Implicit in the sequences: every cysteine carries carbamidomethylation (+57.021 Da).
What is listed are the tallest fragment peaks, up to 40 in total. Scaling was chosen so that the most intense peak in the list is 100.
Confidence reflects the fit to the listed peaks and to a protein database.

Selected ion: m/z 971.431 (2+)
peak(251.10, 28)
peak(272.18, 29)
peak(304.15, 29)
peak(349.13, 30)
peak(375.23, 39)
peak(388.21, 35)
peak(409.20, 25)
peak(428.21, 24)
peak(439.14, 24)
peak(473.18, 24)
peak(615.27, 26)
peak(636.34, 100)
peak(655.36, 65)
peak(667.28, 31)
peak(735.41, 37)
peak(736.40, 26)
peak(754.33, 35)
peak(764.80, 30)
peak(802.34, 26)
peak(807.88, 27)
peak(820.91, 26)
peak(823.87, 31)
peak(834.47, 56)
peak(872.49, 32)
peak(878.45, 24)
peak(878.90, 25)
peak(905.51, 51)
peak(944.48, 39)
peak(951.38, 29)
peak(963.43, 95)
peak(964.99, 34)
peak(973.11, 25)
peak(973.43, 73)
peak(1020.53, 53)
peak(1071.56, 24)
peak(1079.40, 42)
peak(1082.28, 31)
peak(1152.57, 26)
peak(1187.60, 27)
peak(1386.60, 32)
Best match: WLSDECMN[Deamidated]AVVNFLSR - 0.85
Molecular formula: C84H128N22O27S2
Calculated monoisotopic mass: 1940.8761 Da
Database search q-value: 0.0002
Ion assignments: 272.18 -> a2, 375.23 -> y3, 636.34 -> y5, 735.41 -> y6, 834.47 -> y7, 905.51 -> y8, 1020.53 -> y9

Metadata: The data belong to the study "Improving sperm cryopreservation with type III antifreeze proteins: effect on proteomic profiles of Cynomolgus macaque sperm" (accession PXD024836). The study asks how antifreeze protein III (AFP III) protects cynomolgus macaque sperm during cryopreservation. Sperm proteomes of three groups were compared: fresh sperm, sperm frozen-thawed without AFP III, and sperm frozen-thawed with 0.1 µg/ml AFP III. Sample conditions: organism: Macaca fascicularis; material: sperm. Enzymatic digestion was performed using trypsin. The mass spectrometer used for acquisition was timsTOF Pro.